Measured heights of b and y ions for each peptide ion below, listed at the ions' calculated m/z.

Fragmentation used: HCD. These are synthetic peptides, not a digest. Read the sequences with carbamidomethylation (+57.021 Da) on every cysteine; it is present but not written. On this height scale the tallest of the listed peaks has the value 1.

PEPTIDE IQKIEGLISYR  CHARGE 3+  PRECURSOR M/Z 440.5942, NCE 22
175.119 = 0.03 y1 | 213.111 = 0.02 y3++ | 242.150 = 0.11 b2 | 269.653 = 0.25 y4++ | 306.689 = 0.03 b5++ |
326.195 = 0.04 y5++ | 335.200 = 0.03 b6++ | 338.182 = 0.10 y2 | 370.245 = 0.03 b3 | 391.742 = 0.15 b7++ |
425.214 = 1.00 y3 | 448.284 = 0.07 b8++ | 483.329 = 0.02 b4 | 491.800 = 0.02 b9++ | 538.298 = 0.58 y4 |
539.816 = 0.53 y9++ | 603.846 = 0.53 y10++ | 612.372 = 0.04 b5 | 651.382 = 0.05 y5 | 669.393 = 0.09 b6 |
708.404 = 0.09 y6 | 782.477 = 0.27 b7 | 837.446 = 0.05 y7 | 950.531 = 0.04 y8

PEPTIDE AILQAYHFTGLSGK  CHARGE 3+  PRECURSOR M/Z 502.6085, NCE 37
147.113 = 0.46 y1 | 185.128 = 0.82 b2 | 204.134 = 0.65 y2 | 291.166 = 0.86 y3 | 298.213 = 0.06 b3 |
404.250 = 0.10 y4 | 423.727 = 0.72 y8++ | 461.272 = 0.43 y5 | 505.259 = 0.20 y9++ | 540.777 = 0.23 y10++ |
562.320 = 0.79 y6 | 604.807 = 0.08 y11++ | 661.349 = 0.17 y12++ | 709.388 = 1.00 y7 | 846.447 = 0.66 y8 |
1009.510 = 0.28 y9 | 1080.547 = 0.35 y10

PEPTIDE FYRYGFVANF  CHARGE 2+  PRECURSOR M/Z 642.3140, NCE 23
166.086 = 0.30 y1 | 280.129 = 0.57 y2 | 311.139 = 0.04 b2 | 351.166 = 0.21 y3 | 417.700 = 0.02 b6++ |
450.235 = 0.06 y4 | 467.240 = 0.26 b3 | 502.753 = 0.19 b8++ | 559.775 = 0.42 b9++ | 597.303 = 0.01 y5 |
630.303 = 0.04 b4 | 687.325 = 0.05 b5 | 817.388 = 0.05 y7 | 834.393 = 0.26 b6 | 933.462 = 0.71 b7 |
973.489 = 0.09 y8 | 1004.499 = 1.00 b8 | 1118.542 = 0.30 b9 | 1136.552 = 0.02 y9

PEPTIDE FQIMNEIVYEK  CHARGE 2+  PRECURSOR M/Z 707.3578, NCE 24
147.113 = 0.04 y1 | 276.134 = 1.00 b2 | 389.218 = 0.25 b3 | 439.219 = 0.19 y3 | 520.259 = 0.03 b4 |
538.287 = 0.12 y4 | 569.794 = 0.02 y9++ | 633.824 = 0.06 y10++ | 651.371 = 0.07 y5 | 763.344 = 0.03 b6 |
780.414 = 0.06 y6 | 876.428 = 0.03 b7 | 894.457 = 0.28 y7 | 975.497 = 0.04 b8 | 1025.497 = 0.61 y8 |
1138.560 = 1.00 b9 | 1266.640 = 0.01 y10 | 1267.603 = 0.01 b10

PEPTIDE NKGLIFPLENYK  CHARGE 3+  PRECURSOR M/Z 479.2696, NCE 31
147.113 = 0.06 y1 | 243.145 = 0.12 b2 | 300.167 = 0.03 b3 | 310.176 = 0.07 y2 | 382.203 = 0.82 y6++ |
413.251 = 0.30 b4 | 424.219 = 0.16 y3 | 455.737 = 0.05 y7++ | 526.335 = 0.79 b5 | 553.262 = 0.30 y4 |
666.346 = 0.37 y5 | 673.403 = 0.21 b6 | 763.398 = 1.00 y6 | 910.467 = 0.05 y7

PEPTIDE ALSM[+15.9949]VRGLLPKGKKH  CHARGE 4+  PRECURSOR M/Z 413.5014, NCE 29
156.077 = 0.44 y1 | 185.128 = 0.10 b2 | 284.172 = 0.02 y2 | 347.722 = 0.24 y6++ | 404.264 = 0.01 y7++ |
411.603 = 0.01 y11+++ | 412.267 = 0.02 y3 | 460.615 = 0.03 y12+++ | 469.288 = 0.11 y4 | 489.626 = 1.00 y13+++ |
527.320 = 0.22 y14+++ | 597.383 = 0.05 y5 | 616.901 = 0.02 y11++ | 694.436 = 0.12 y6 | 733.935 = 0.02 y13++

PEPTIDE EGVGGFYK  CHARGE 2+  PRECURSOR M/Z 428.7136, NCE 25
147.113 = 0.13 y1 | 187.071 = 0.06 b2 | 286.140 = 0.03 b3 | 310.176 = 0.14 y2 | 335.682 = 0.15 y6++ |
457.245 = 0.08 y3 | 514.266 = 0.32 y4 | 571.287 = 1.00 y5 | 670.356 = 0.08 y6 | 727.377 = 0.05 y7

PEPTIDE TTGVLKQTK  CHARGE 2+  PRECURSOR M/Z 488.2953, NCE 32
147.113 = 0.18 y1 | 203.103 = 0.41 b2 | 248.160 = 0.14 y2 | 260.124 = 0.15 b3 | 309.203 = 0.07 y5++ |
358.737 = 0.07 y6++ | 359.193 = 0.28 b4 | 376.219 = 0.27 y3 | 387.248 = 0.42 y7++ | 437.771 = 0.50 y8++ |
472.277 = 0.03 b5 | 504.314 = 0.44 y4 | 600.372 = 0.05 b6 | 617.398 = 0.69 y5 | 716.466 = 0.14 y6 |
728.430 = 0.05 b7 | 773.488 = 1.00 y7 | 829.478 = 0.02 b8 | 874.536 = 0.10 y8

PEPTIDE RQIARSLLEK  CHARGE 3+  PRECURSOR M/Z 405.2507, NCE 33
147.113 = 0.54 y1 | 276.155 = 0.08 y2 | 285.167 = 0.10 b2 | 313.198 = 0.25 b5++ | 356.714 = 0.42 b6++ |
389.239 = 0.04 y3 | 398.251 = 0.14 b3 | 413.256 = 0.93 b7++ | 469.798 = 0.77 b8++ | 534.320 = 1.00 b9++ |
589.356 = 0.03 y5 | 825.505 = 0.04 b7

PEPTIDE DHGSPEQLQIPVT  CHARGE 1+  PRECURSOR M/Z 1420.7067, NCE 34
253.093 = 0.14 b2 | 310.115 = 0.10 b3 | 316.187 = 0.06 y3 | 397.147 = 0.35 b4 | 429.271 = 0.02 y4 |
494.199 = 0.03 b5 | 623.242 = 0.18 b6 | 751.301 = 0.39 b7 | 864.385 = 0.54 b8 | 992.443 = 1.00 b9 |
1024.567 = 0.01 y9 | 1105.527 = 0.62 b10 | 1202.580 = 0.02 b11 | 1301.648 = 0.04 b12 | 1305.680 = 0.01 y12

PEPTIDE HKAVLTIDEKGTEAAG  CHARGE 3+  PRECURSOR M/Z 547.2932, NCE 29
147.076 = 0.45 y2 | 218.114 = 0.04 y3 | 266.161 = 0.12 b2 | 275.179 = 0.05 b5++ | 325.703 = 0.13 b6++ |
337.198 = 0.04 b3 | 382.245 = 0.09 b7++ | 436.267 = 0.12 b4 | 439.758 = 0.06 b8++ | 549.351 = 0.22 b5 |
568.327 = 0.05 b10++ | 596.838 = 0.05 b11++ | 647.362 = 0.07 b12++ | 650.398 = 0.31 b6 | 711.883 = 0.41 b13++ |
747.402 = 1.00 b14++ | 762.363 = 0.06 y8 | 763.482 = 0.09 b7 | 877.390 = 0.22 y9 | 878.509 = 0.07 b8 |
990.474 = 0.05 y10 | 1007.552 = 0.07 b9